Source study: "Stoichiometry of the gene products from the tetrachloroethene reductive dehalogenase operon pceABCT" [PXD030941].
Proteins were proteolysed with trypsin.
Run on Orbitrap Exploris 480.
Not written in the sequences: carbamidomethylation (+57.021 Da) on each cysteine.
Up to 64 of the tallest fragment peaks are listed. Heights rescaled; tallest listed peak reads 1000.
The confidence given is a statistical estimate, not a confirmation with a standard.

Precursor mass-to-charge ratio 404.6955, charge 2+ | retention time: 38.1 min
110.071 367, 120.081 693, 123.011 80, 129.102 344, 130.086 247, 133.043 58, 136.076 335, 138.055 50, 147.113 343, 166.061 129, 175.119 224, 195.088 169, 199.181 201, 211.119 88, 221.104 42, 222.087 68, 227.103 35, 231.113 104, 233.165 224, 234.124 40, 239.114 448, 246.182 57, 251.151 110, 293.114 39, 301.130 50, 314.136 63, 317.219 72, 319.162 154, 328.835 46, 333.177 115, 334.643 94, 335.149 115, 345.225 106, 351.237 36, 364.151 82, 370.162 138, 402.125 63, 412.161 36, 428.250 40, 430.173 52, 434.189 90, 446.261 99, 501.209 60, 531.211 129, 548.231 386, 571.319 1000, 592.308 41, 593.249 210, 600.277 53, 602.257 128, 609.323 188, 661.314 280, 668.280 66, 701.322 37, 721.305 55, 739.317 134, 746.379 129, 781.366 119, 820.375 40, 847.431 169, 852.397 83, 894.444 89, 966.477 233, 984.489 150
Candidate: FLNDGDK
Assignment confidence: very high
Not ruled out: nothing close
Elemental formula: C35H53N9O13
Theoretical neutral mass: 807.3763 Da
Explained intensity: 29%
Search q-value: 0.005
Precursor neutral mass: 807.376 Da
Explained peaks:
  120.081 imm(F)
  129.102 y1-H2O
  130.086 y1-NH3
  147.113 y1
  233.165 a2
  319.162 y3
  402.125 int NDGD
  434.189 y4
  548.231 y5
  661.314 y6
Probable co-eluting peptide: LLHTHYEAVK, 3+, precursor 404.22. Ions: y2 246.182, y3 317.219, y4 446.261, y5 609.323, y6 746.379, y7 847.431, b7 894.444, y8 984.489